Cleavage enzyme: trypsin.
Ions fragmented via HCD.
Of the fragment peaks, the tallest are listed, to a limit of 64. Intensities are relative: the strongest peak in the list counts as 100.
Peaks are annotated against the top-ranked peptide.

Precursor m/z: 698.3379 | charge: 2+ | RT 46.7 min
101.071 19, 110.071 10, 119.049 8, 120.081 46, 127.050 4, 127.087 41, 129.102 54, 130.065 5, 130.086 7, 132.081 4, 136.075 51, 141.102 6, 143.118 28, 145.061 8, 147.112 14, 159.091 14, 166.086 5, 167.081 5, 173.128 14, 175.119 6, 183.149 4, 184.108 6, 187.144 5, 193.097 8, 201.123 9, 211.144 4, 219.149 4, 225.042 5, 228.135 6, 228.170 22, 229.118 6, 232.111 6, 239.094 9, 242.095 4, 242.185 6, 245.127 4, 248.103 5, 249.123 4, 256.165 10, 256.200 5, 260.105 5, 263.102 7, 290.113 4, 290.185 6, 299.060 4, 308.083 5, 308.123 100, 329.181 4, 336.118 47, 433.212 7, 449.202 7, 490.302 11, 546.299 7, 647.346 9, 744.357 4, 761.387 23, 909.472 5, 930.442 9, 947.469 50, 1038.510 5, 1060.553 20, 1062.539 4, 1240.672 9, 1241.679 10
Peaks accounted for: imm(Y) at 136.075, a1 at 145.061, imm(W) at 159.091, y1 at 175.119, internal LN at 228.135, a2 at 308.123, internal NTL at 329.181, b2 at 336.118, y4 at 433.212, b3 at 449.202, y5 at 546.299, y6 at 647.346, y7-NH3 at 744.357, y7 at 761.387, y8-NH3 at 930.442, y8 at 947.469, y9 at 1060.553
Putative IDs:
  (+57.02)-DYIWNTLNSGR: leaning
  D(+57.02)YIWNTLNSGR: doubtful
Positional isomers that this scan does not fully resolve.
Measured neutral mass: 1394.661 Da